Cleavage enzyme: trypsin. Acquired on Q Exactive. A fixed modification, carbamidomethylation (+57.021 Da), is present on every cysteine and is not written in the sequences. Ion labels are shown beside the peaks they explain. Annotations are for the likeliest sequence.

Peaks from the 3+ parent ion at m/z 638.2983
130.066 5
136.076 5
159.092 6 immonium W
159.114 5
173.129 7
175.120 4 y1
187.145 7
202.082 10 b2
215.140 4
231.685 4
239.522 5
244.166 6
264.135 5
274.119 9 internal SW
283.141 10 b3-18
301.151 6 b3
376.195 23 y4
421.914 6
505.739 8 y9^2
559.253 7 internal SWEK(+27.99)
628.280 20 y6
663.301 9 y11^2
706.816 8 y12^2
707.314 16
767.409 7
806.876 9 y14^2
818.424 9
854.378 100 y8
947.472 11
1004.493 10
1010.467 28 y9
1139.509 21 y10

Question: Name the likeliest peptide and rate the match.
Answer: NSVSLSWEK(+27.99)PEHDGGSR (prob. 90%)

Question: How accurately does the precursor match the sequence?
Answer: From the calculated m/z, 638.2976, an error of +1.0 ppm follows.

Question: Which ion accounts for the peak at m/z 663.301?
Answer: The ion at m/z 663.301 is y11^2, corresponding to the last 11 residues (WEKPEHDGGSR), charge 2+.

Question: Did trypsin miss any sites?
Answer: No, none.